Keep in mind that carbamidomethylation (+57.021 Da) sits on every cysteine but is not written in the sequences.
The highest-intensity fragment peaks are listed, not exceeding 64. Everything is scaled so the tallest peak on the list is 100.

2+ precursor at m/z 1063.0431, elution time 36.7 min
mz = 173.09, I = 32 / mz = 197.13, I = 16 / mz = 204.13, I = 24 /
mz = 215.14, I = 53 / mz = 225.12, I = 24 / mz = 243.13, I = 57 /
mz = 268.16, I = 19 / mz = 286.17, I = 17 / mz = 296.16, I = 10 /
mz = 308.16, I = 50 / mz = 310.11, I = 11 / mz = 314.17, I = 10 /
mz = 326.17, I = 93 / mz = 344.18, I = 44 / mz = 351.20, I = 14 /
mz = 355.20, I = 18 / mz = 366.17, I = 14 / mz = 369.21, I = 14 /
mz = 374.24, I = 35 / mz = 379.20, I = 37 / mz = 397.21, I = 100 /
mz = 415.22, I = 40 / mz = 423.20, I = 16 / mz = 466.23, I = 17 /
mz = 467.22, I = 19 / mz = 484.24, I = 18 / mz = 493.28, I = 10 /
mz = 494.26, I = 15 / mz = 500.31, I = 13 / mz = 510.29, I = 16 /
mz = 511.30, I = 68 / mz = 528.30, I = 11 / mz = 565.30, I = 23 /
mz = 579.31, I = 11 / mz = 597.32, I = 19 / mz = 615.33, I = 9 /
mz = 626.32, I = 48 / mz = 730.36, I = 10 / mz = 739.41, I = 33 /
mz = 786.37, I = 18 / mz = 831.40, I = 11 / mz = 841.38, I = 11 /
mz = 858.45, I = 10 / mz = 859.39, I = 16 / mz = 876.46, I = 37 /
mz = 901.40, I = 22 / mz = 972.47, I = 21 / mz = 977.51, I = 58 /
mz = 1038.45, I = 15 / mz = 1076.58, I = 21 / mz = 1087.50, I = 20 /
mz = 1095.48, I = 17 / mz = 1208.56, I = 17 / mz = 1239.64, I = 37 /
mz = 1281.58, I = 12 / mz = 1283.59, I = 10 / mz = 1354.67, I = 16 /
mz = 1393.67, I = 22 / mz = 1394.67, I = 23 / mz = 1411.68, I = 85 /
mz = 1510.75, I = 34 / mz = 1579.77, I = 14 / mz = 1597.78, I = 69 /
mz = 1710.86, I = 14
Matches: {"ELTALSVGDYVTHIDHGIGK": "99%"}
Modifications: none | Formula: C94H149N25O31 | Calculated monoisotopic mass: 2124.0851 Da | Precursor error: -6.3 ppm | Intensity explained: 73% | Cleavages seen: 16 of 19 | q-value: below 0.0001 | Organism: Flavobacterium johnsoniae | Precursor neutral mass: 2124.072 Da
Marked peaks: 397.21 b4-H2O; 326.17 b3-H2O; 1411.68 y13; 1597.78 y15; 511.30 y5; 977.51 y9; 243.13 b2; 215.14 a2; 626.32 y6; 344.18 b3; 415.22 b4; 876.46 y8; 1239.64 y11; 374.24 y4; 1510.75 y14; 739.41 y7; 173.09 internal-TA; 204.13 y2; 225.12 b2-H2O; 1394.67 y13-NH3; 1393.67 y13-H2O; 1076.58 y10; 268.16 internal-LTA-H2O; 467.22 internal-THID; 597.32 b6-H2O; 286.17 internal-LTA; 1354.67 y12; 423.20 internal-IDHG; 510.29 b5-H2O; 366.17 internal-HID; 1579.77 y15-H2O; 1710.86 y16; 500.31 a5; 528.30 b5; 310.11 internal-DHG; 858.45 y8-H2O; 615.33 b6

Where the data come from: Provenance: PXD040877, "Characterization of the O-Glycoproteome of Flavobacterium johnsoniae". The analysed material came from Flavobacterium johnsoniae UW101. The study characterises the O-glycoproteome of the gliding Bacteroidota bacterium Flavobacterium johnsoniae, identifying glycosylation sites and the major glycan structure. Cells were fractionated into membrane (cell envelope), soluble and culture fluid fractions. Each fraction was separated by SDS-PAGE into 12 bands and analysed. The digesting enzyme was trypsin. Recorded on Orbitrap Fusion Lumos.